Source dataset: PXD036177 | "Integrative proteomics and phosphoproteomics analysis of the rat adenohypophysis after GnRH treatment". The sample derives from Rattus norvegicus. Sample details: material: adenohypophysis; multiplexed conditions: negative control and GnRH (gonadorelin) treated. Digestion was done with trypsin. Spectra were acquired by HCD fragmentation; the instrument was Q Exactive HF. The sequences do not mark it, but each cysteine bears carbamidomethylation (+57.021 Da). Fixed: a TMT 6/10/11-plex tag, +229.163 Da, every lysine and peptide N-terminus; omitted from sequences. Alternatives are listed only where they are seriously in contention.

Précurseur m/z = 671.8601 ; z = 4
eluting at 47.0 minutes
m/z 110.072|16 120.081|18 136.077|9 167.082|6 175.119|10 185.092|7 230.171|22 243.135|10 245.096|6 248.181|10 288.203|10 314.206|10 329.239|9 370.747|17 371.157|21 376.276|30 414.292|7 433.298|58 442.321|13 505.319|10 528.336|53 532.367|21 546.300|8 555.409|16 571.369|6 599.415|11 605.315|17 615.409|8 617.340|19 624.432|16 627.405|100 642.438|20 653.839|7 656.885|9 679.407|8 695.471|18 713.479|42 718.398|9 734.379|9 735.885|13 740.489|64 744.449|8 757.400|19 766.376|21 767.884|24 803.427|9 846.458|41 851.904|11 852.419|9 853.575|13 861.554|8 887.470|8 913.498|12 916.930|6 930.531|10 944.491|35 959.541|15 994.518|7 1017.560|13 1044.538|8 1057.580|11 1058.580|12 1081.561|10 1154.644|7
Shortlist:
* AINVLLEGNPDTHSWEM[+15.9949]VGK | 99%
Mods: oxidation on M17 | Calculated monoisotopic mass: 2683.4045 Da | Share of listed intensity explained: 45% | Organism: Rattus norvegicus | Observed mass: 2683.411 Da
Peak labels: 627.405: b4, 740.489: b5, 433.298: y2, 528.336: b3, 376.276: y1, 230.171: tag ion, 766.376: y11²⁺, 532.367: y3, 110.072: immonium H, 853.575: b6, 1017.560: y7-CH4SO, 851.904: y13²⁺, 930.531: y6-CH4SO, 1081.561: y7, 734.379: y11-CH4SO²⁺, 615.409: y4-CH4SO, 744.449: y5-CH4SO, 679.407: y4, 414.292: b2, 994.518: y6